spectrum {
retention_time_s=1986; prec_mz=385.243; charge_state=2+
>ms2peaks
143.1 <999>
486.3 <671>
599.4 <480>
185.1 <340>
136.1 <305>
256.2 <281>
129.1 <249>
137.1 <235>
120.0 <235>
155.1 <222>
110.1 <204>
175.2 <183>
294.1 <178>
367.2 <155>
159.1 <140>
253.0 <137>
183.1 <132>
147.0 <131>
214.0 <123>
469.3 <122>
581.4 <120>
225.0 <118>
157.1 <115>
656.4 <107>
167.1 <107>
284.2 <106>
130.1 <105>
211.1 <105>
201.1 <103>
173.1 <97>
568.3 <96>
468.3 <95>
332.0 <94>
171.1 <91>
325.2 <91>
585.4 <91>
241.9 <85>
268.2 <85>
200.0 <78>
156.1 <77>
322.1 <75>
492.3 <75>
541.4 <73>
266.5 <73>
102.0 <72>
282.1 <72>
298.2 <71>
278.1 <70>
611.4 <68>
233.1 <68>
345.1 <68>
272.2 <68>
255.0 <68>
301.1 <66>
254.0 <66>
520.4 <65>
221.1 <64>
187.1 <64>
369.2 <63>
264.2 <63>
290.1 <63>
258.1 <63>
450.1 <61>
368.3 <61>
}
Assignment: LATLSVR[Label:13C(6)15N(4)], favoured, 65%; IAVEIPK, outside chance, 15%; another sequence or form, outside chance, 20%
Different peptides fit this precursor.
Precursor neutral mass: 768.471 Da
Peak annotations (first sequence):
- 486.3: b5
- 185.1: y1 or b2
- 157.1: a2
- 656.4: y6
- 167.1: b2-H2O or y1-H2O
- 284.2: y2
- 468.3: b5-H2O
- 585.4: y5 or b6
- 268.2: b3-H2O
- 258.1: a3

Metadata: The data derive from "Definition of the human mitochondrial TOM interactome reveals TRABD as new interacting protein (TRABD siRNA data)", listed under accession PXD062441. This sample is of Homo sapiens origin. The sample: strain: HEK293 Flp-In T-REx; material: whole cell lysate; medium: SILAC DMEM high glucose with 10% dialyzed FBS; time: 72 h after siRNA transfection; silac mix: TRABD siRNA versus non-targeting siRNA. Enzyme: trypsin. Note that the data were acquired on Orbitrap Ascend with HCD fragmentation. Fragment masses are of low resolution, good to about 0.5 m/z.